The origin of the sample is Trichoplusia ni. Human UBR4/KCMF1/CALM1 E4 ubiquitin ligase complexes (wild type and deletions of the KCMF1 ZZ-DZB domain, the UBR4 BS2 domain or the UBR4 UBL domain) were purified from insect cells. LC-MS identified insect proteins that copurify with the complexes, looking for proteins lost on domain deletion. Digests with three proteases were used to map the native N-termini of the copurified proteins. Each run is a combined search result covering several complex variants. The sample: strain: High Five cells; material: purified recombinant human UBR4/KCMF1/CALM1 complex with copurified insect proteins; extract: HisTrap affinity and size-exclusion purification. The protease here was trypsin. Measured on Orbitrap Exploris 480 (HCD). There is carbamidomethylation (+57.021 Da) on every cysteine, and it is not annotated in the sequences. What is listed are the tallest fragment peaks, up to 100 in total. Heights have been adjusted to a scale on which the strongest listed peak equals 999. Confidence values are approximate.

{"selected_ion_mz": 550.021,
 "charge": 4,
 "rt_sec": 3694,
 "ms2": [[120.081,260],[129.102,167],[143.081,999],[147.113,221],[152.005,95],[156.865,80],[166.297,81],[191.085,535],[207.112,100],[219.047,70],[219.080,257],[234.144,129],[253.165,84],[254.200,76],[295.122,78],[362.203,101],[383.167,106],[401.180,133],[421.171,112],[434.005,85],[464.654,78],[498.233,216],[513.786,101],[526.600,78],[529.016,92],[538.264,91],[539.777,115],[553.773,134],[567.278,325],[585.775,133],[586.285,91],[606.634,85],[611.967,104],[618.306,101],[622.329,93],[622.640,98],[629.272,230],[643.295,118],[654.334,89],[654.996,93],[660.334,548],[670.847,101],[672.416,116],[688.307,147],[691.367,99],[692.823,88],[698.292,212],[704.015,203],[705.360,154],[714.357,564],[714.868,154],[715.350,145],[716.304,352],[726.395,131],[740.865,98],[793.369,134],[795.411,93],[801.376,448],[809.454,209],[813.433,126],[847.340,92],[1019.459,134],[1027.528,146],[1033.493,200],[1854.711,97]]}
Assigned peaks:
714.357	b(6)
660.334	y(16) 3+
191.085	a(2)
120.081	imm F
219.080	b(2)
147.113	y(1)
704.015	y(17) 3+
1033.493	y(8)
129.102	y(1)-H2O
1027.528	b(9)
793.369	b(13) 2+
585.775	y(9) 2+
726.395	y(6)
234.144	y(2)
813.433	b(7)
643.295	y(10) 2+
362.203	y(3)
622.640	y(15) 3+
795.411	b(7)-H2O
538.264	y(13) 3+
692.823	y(11) 2+
Leading candidate: SMLRPEVVDHCFNLHQSK
Est. probability: 99%
PTMs: only the fixed ones
Formula: C94H149N29O28S2
Calculated monoisotopic mass: 2196.0568 Da
Explained intensity: 39%
Bonds covered: 14 of 17
Protein: Uncharacterized protein LOC113502899 isoform X1 (LOC113502899, A0A7E5WI57)
Position in protein: 3669-3686
Organism: Trichoplusia ni
Precursor neutral mass: 2196.055 Da
Order taken from the database: R4-P5, C11-F12, L14-H15